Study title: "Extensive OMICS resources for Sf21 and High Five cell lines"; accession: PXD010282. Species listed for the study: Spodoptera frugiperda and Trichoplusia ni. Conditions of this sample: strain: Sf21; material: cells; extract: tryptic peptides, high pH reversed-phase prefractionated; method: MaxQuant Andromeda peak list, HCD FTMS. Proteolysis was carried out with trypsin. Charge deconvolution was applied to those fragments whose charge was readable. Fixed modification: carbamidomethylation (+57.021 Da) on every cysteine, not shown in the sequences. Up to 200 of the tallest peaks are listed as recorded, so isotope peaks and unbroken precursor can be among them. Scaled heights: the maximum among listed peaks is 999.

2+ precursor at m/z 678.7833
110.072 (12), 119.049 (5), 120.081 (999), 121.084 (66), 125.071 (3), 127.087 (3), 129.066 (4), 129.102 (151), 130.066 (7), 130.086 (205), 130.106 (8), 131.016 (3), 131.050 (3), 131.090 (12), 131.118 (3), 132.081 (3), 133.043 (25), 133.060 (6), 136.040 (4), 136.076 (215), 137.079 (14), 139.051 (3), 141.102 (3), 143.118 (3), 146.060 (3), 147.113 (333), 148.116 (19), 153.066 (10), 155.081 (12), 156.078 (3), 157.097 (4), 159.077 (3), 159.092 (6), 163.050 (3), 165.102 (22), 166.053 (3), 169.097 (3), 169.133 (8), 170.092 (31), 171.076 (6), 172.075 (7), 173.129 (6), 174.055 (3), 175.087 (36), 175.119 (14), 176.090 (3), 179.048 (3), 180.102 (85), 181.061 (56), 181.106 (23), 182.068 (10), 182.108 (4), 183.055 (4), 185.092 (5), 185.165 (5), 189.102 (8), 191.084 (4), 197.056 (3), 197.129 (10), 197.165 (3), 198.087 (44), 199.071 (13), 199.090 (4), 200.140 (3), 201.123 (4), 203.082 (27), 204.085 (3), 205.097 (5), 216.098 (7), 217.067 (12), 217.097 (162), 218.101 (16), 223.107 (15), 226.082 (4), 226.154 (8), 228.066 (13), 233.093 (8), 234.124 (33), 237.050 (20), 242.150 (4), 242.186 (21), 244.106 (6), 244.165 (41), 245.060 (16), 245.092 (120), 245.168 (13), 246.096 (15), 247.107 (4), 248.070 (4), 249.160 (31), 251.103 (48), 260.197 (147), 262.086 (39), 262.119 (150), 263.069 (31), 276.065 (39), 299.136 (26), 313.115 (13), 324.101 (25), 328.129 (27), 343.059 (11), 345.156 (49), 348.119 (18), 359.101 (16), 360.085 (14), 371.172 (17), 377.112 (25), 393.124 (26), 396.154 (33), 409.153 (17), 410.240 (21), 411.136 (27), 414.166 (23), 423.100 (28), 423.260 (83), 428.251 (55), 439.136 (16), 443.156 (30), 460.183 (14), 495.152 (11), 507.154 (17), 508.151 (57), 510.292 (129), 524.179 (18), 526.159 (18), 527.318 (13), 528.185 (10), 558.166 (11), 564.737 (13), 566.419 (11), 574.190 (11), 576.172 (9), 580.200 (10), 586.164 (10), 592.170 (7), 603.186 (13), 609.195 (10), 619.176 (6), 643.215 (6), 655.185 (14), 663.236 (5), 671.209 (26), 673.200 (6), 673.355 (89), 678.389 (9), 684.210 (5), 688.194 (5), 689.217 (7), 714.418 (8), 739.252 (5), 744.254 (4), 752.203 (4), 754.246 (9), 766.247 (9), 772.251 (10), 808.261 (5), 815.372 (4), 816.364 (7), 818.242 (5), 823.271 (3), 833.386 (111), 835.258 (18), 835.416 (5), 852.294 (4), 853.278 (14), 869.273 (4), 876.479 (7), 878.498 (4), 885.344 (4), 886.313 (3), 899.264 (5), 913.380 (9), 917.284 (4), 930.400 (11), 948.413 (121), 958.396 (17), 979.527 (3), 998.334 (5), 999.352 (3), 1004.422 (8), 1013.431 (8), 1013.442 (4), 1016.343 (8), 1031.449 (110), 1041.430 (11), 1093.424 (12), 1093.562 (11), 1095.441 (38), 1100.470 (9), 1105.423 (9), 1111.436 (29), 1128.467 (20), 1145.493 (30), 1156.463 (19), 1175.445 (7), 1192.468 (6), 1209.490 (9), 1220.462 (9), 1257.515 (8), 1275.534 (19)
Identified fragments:
y1	147.113
y2	260.197
y3	423.260
y4	510.292
y5	673.355
y6	833.386
y7	948.413
y8	1095.441
y9	1209.490
b2	262.119
b3	409.153
b4	524.179
b5	684.210
y1-H2O	129.102
y1-NH3	130.086
y2-H2O	242.186
y6-H2O	815.372
y6-NH3	816.364
y7-H2O	930.400
y8-CH4SO	1031.449
y9-CH4SO	1145.493
y9-NH3	1192.468
b2-H2O	244.106
b2-NH3	245.092
b3-CH4SO	345.156
b4-CH4SO	460.183
b4-NH3	507.154
b7-NH3	917.284
a2	234.124
int. YS-CO	223.107
int. YS-H2O	233.093
int. DC-CO	248.070
int. YS	251.103
int. NM(ox)	262.086
int. M(ox)D	263.069
int. DC	276.065
int. CY	324.101
int. NM(ox)D	377.112
int. CYS-H2O	393.124
int. YSY-H2O	396.154
int. CYS	411.136
int. YSY	414.166
int. M(ox)DC	423.100
int. DCYS	526.159
int. M(ox)DCY	586.164
immonium F	120.081
immonium C(cam)	133.043
immonium Y	136.076
immonium F M+1	121.084
y1-H2O M+1	130.106
immonium Y M+1	137.079
y1 M+1	148.116
b2-NH3 M+1	246.096
Plausible peptides:
#1 FNM(ox)DCYSYIK, 0.99
Chemical formula: C60H85N13O19S2; Precursor mass error: -0.4 ppm; Bond coverage: 9 of 9; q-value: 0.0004; Observed mass: 1355.552 Da; Order not shown by the fragments: none